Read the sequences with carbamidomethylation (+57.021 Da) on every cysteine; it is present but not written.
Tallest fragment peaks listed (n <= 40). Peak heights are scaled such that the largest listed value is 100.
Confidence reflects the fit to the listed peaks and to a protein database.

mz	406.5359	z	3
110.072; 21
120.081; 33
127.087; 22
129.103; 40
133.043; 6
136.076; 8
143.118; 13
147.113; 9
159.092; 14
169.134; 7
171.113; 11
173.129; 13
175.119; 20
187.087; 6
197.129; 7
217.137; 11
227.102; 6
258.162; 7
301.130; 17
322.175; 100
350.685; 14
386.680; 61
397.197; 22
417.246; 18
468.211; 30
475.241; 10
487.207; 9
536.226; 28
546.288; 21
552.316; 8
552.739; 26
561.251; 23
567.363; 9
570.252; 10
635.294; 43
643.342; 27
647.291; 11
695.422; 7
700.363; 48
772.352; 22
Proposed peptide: IKDDVGDNWR (0.90)
Modified residues: none
Mass error: +1.8 ppm
Intensity explained: 7%
Backbone bonds with an ion: 3 of 9
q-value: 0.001
From protein: Protein Hook homolog 1 (Hook1, Q8BIL5)
Location: 63-72
Order not fixed by the main ion series: I1-V5, G6-D7, N8-W9
Peak annotations: 159.092: immonium W, 175.119: y(1), 475.241: y(3), 647.291: y(5)
Looks chimeric with: LGPEIER (2+), giving 171.113: b(2), 417.246: y(3), 546.288: y(4), 643.342: y(5), 700.363: y(6)

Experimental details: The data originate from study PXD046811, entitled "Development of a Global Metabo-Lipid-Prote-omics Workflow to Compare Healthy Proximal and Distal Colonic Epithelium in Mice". Species of origin: Mus musculus. Proteins were cut into peptides with trypsin. Mass spectrometer Q Exactive HF-X, fragmentation HCD.